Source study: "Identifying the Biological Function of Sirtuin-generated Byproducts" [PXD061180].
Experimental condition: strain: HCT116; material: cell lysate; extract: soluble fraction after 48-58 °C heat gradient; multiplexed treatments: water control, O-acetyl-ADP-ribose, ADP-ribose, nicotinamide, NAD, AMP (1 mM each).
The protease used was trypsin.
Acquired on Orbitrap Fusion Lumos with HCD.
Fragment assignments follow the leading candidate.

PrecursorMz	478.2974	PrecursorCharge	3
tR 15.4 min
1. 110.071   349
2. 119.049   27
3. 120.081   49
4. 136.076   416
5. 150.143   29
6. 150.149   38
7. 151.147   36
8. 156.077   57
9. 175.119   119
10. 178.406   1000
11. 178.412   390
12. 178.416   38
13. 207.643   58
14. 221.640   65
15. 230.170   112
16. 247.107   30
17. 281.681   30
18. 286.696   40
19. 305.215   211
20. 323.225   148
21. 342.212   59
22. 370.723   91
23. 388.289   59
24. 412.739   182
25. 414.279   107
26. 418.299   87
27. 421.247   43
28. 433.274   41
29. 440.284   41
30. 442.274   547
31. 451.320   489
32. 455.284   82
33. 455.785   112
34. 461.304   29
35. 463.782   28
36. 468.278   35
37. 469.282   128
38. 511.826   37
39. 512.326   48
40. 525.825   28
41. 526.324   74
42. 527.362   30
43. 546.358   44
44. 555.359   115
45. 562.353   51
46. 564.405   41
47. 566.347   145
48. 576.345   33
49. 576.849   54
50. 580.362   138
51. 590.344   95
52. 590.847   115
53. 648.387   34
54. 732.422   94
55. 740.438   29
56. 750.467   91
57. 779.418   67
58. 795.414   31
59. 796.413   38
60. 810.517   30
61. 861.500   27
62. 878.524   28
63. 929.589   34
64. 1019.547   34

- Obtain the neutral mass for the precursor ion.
  1431.870 Da, which is the difference m/z − 1.00728 multiplied by 3.

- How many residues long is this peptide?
  The peptide has 7 residues.

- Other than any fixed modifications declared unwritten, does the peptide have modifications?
  Yes, it has a TMTpro tag on the N-terminus and a TMTpro tag on K7.

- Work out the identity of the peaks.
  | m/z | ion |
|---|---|
| 451.320 | y1 +K(tmtpro) |
| 580.362 | y2 +E |
| 750.467 | y4 +GL |
| 878.524 | y5 +Q |
| 442.274 | b1 +(tmtpro)-H |
| 221.640 | b1 2+ |
| 555.359 | b2 +I |
| 342.212 | b3 2+ +Q |
| 740.438 | b4 +G |
| 370.723 | b4 2+ |
| 562.353 | y2-H2O |
| 281.681 | y2-H2O 2+ |
| 861.500 | y5-NH3 |
| 414.279 | a1 |
| 527.362 | a2 |
| 110.071 | imm H |
| 305.215 | whole tag |

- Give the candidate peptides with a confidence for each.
  (tmtpro)-HIQGLEK(tmtpro), 98%

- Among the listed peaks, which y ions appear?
  y1, y2, y4 and y5.

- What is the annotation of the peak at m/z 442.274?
  m/z 442.274 = b1; the first residue (H), charge 1+.

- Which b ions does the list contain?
  b1, b2, b3 and b4.

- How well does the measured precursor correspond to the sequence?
  The calculated m/z equals 478.2971; accordingly, the error equals +0.6 ppm.